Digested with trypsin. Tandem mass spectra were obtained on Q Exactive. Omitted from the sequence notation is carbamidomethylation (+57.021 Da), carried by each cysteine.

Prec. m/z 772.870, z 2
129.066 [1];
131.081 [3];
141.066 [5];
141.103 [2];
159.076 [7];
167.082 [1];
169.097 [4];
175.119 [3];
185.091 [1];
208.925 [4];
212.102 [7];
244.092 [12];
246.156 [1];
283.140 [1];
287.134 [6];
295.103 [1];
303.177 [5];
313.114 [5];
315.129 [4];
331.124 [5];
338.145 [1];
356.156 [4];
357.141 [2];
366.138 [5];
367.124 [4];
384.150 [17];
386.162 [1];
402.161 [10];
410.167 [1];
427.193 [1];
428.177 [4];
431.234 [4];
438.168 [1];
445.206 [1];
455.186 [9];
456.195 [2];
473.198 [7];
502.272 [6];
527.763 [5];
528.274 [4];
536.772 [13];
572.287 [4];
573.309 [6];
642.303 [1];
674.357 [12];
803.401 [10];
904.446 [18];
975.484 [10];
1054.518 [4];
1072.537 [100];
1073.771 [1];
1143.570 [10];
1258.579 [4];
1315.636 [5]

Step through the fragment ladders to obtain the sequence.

Given a precursor m/z of 772.870 and a charge of 2+, the neutral mass equals 1543.725 Da.

y series, reading in from the C-terminus, initial value water plus a proton (19.018):
y1 175.119: +156.101 = R
y2 246.156: +71.037 = A
y3 303.177: +57.021 = G
y4 431.234: +128.057 = Q
y5 502.272: +71.038 = A
y6 573.309: +71.037 = A
y7 674.357: +101.048 = T
y8 803.401: +129.044 = E
y9 904.446: +101.045 = T
y10 975.484: +71.038 = A
y11 1072.537: +97.053 = P
y12 1143.570: +71.033 = A
What remains between the final y ion and the whole peptide (MH+)? 401.16 = residues not identified by this step

Take a proton (1.007) as the start and read the b series from the N-terminus:
b2 159.076: +158.069 = possibly A + S, or G + T
b 287.134: +128.058 = possibly Q, or A + G
b 402.161: +115.027 = D
b 473.198: +71.037 = A

These steps get as far as [gap 158.069][gap 128.058]DAPATETAAQGAR, leaving the gaps open.

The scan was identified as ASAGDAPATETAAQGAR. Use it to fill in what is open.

The gap of 158.069 is AS, calculated 158.069.
The gap of 128.058 is AG, calculated 128.059.
Peptide mass: 1543.723 Da (calculated).

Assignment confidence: 0.99
Peak identities: 129.066 is int(AG) | 131.081 is a(2) | 141.066 is b(2)-18 | 141.103 is int(AP-28) | 159.076 is b(2) | 169.097 is int(AP) | 175.119 is y(1) | 212.102 is b(3)-18 | 244.092 is int(AGD) | 246.156 is y(2) | 287.134 is b(4) | 303.177 is y(3) | 315.129 is int(AGDA) | 331.124 is int(SAGD) | 384.150 is b(5)-18 | 402.161 is b(5) | 431.234 is y(4) | 445.206 is a(6) | 455.186 is b(6)-18 | 473.198 is b(6) | 502.272 is y(5) | 527.763 is y(11)-18(2+) | 536.772 is y(11)(2+) | 572.287 is y(12)(2+) | 573.309 is y(6) | 674.357 is y(7) | 803.401 is y(8) | 904.446 is y(9) | 975.484 is y(10) | 1054.518 is y(11)-18 | 1072.537 is y(11) | 1143.570 is y(12)